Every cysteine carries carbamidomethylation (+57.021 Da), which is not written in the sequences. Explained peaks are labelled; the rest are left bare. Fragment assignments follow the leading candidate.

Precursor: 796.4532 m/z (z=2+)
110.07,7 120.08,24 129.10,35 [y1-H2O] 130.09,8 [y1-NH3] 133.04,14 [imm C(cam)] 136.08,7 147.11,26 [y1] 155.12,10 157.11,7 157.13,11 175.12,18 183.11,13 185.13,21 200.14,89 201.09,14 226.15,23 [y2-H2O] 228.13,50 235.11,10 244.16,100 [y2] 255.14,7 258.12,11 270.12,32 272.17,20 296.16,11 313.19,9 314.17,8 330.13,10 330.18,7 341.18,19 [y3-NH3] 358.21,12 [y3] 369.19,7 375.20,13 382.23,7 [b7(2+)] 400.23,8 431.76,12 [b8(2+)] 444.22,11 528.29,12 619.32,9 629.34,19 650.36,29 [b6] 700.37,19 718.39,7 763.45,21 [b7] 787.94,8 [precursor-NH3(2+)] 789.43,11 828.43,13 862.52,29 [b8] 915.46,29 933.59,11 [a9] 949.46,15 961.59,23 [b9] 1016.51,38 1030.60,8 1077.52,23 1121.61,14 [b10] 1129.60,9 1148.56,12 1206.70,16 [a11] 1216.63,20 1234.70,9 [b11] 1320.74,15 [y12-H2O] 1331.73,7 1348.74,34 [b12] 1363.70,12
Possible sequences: {"RPLAPDLVVCLNPK": 0.99}
Elemental formula: C71H122N20O19S
Explained intensity: 40%
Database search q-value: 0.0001
Organism: Neurospora crassa
Precursor neutral mass: 1590.892 Da
Order not fixed by the main ion series: R1-D6

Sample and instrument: This sample is of Neurospora crassa origin. Sample conditions: strain: FGSC 2489; genotype: wild type; medium: Vogel's salts, pre-grown on 2% sucrose; treatment: glucomannodextrins; dose: 2 mM; time: 2 minute. Digestion: trypsin. What were the spectra measured on? Q Exactive.